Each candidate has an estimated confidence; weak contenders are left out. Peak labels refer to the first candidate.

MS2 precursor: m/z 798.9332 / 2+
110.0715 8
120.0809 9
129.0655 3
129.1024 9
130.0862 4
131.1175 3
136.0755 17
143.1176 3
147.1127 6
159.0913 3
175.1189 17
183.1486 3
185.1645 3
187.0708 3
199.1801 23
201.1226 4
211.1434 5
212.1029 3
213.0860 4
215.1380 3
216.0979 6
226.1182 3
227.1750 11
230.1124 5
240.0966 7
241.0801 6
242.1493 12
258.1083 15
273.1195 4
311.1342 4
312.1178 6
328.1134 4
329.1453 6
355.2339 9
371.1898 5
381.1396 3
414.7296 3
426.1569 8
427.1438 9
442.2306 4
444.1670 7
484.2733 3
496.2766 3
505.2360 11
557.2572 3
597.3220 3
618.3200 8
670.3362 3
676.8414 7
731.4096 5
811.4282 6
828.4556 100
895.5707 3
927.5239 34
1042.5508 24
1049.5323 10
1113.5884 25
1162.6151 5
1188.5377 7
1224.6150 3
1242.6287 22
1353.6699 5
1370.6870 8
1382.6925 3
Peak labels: y1 = 175.1189; internal-PL-CO = 183.1486; internal-AD = 187.0708; a2 = 199.1801; internal-LS = 201.1226; internal-PL = 211.1434; b2 = 227.1750; internal-QE-CO = 230.1124; internal-QE-H2O = 240.0966; internal-LQ = 242.1493; internal-QE = 258.1083; internal-QEA-H2O = 311.1342; internal-QEA = 329.1453; b3 = 355.2339; internal-LQE = 371.1898; y7 2+ = 414.7296; internal-LQEA = 442.2306; b4 = 484.2733; y4 = 505.2360; y5 = 618.3200; b6 = 670.3362; y12-H2O 2+ = 676.8414; y6 = 731.4096; y7-NH3 = 811.4282; y7 = 828.4556; y8 = 927.5239; y9 = 1042.5508; y10 = 1113.5884; y11-H2O = 1224.6150; y11 = 1242.6287; y12-NH3 = 1353.6699; y12 = 1370.6870
Match: ILQEADVPLLSNER (prob. 99%)
Elemental formula: C69H117N19O24; Theoretical neutral mass: 1595.8519 Da; Matched intensity: 70%; Precursor neutral mass: 1595.852 Da; Termini: one end was not made by the enzyme

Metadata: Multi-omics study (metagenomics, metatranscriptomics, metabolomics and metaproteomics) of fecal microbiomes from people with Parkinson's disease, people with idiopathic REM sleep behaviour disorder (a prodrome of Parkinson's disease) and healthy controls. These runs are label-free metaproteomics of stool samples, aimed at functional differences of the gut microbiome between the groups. Recorded for this sample: organism: human gut metagenome; material: feces. The proteins were cleaved with trypsin. Measured on Q Exactive HF.